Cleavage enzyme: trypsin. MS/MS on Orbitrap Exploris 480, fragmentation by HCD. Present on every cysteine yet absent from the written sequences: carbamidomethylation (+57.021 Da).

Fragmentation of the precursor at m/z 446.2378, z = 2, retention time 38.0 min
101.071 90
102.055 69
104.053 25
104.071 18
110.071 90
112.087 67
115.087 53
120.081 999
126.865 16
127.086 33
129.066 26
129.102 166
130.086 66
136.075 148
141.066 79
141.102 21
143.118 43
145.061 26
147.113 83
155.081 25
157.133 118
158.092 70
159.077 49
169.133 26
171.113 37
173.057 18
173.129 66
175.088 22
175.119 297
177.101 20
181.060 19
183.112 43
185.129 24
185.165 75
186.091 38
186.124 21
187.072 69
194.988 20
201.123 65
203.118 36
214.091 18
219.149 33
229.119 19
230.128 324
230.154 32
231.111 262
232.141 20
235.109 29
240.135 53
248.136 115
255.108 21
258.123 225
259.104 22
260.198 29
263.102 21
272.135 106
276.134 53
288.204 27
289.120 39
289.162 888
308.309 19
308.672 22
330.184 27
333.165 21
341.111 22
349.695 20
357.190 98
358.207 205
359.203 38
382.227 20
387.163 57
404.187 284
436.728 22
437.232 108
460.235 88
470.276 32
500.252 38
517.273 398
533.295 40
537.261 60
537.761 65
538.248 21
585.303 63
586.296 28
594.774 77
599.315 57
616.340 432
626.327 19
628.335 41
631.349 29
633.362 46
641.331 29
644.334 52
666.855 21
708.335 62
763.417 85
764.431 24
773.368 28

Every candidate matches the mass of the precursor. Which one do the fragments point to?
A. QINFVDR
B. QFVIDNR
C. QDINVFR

The peptide is QFVIDNR (B). For the b and y ions, the match counts are 2 for A, 8 for B and 2 for C.

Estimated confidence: 99%
Annotated peaks: 175.119 -> y(1); 289.162 -> y(2); 404.187 -> y(3); 517.273 -> y(4); 616.340 -> y(5); 308.672 -> y(5)^2; 763.417 -> y(6); 276.134 -> b(2); 158.092 -> y(1)-17; 272.135 -> y(2)-17; 387.163 -> y(3)-17; 500.252 -> y(4)-17; 599.315 -> y(5)-17; 258.123 -> b(2)-18; 259.104 -> b(2)-17; 357.190 -> b(3)-18; 470.276 -> b(4)-18; 585.303 -> b(5)-18; 101.071 -> a(1); 248.136 -> a(2); 437.232 -> p-18^2; 201.123 -> internal-ID-28; 229.119 -> internal-ID; 112.087 -> Imm-R-17; 120.081 -> Imm-F